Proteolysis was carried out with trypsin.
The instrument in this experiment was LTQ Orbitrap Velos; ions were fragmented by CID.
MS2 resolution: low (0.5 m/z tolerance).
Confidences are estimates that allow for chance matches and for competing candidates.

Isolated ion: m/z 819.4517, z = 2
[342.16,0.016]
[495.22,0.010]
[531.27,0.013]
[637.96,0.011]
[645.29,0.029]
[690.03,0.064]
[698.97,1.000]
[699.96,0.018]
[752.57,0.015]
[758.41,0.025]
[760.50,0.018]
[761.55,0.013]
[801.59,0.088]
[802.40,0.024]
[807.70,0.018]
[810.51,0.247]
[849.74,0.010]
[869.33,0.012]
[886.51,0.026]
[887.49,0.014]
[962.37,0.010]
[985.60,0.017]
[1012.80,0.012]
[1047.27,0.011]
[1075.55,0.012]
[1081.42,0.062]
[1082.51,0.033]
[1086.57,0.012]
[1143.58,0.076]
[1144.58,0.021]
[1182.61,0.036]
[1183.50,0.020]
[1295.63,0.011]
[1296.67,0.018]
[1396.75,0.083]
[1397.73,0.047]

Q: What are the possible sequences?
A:
1. QIPGVGTVQLNGGLER - very strong

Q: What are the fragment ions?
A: 531.27 (y5), 645.29 (y6), 690.03 (y14-H2O^2), 698.97 (y14^2), 758.41 (y7), 810.51 (precursor-H2O^2), 886.51 (y8), 887.49 (y8 13C), 1143.58 (y11), 1144.58 (y11 13C), 1396.75 (y14), 1397.73 (y14 13C)

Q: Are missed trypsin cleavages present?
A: No site was missed.